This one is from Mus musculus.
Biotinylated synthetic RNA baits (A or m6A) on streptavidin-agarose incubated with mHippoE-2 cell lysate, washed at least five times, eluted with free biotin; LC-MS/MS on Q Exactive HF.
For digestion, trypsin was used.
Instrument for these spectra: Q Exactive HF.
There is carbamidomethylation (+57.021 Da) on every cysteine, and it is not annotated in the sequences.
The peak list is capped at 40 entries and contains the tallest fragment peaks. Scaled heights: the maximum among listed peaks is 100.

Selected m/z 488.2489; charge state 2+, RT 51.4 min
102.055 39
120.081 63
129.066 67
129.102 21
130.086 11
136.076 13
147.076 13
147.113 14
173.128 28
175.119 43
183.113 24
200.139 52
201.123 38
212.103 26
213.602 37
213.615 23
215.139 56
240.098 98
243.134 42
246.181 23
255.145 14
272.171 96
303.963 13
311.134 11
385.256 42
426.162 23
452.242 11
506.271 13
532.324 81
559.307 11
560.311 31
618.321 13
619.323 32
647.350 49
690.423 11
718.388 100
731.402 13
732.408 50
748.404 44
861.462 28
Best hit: EQADFLPR
Certainty: high, 99%
Other candidates: nothing close
Mods: none
Error: +1.1 ppm
Explained intensity: 47%
Backbone bonds with an ion: 6 of 7
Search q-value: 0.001
Protein: Leucine zipper putative tumor suppressor 3 (Lzts3, A2AHG0)
Location: 454-461
Organism: Mus musculus
Measured neutral mass: 974.483 Da
Identified fragments: y6 (718.388) | b2-H2O (240.098) | y2 (272.171) | y4 (532.324) | immonium F (120.081) | y5 (647.350) | y1 (175.119) | y3 (385.256) | a1 (102.055) | b4-H2O (426.162) | y2-NH3 (255.145) | b3-H2O (311.134)